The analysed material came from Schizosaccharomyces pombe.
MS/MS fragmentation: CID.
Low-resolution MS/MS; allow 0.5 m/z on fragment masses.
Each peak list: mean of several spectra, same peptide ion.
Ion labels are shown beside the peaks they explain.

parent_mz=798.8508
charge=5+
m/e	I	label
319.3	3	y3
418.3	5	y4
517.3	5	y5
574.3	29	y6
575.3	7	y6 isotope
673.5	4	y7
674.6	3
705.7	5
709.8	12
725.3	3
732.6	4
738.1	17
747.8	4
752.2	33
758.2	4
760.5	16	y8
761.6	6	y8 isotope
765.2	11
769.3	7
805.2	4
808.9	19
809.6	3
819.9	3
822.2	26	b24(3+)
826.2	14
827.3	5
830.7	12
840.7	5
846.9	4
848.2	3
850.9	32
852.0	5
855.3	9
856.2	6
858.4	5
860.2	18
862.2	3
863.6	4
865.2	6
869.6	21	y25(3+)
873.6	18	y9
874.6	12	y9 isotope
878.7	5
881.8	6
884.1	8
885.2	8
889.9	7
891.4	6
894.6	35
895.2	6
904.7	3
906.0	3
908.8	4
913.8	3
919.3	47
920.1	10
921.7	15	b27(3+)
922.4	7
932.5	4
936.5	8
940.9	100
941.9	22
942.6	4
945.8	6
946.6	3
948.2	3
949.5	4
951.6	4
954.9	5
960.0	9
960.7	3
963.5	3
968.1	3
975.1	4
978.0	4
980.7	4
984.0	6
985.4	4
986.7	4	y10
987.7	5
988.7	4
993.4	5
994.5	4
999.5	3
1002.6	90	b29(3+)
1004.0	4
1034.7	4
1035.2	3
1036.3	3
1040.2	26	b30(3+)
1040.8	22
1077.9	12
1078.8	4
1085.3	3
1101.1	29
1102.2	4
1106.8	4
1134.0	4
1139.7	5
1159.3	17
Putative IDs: {"GLPIAGVHVDVVRAPENLDRALAVLGENQIISVGVVSGR": 0.99}
Modified residues: none | Formula: C175H297N53O53 | Share of listed intensity explained: 28% | Cleavages seen: 11 of 38 | Residues whose order the peaks leave open: G1-A14, P15-V24, L25-E27, N28-Q29, S37-R39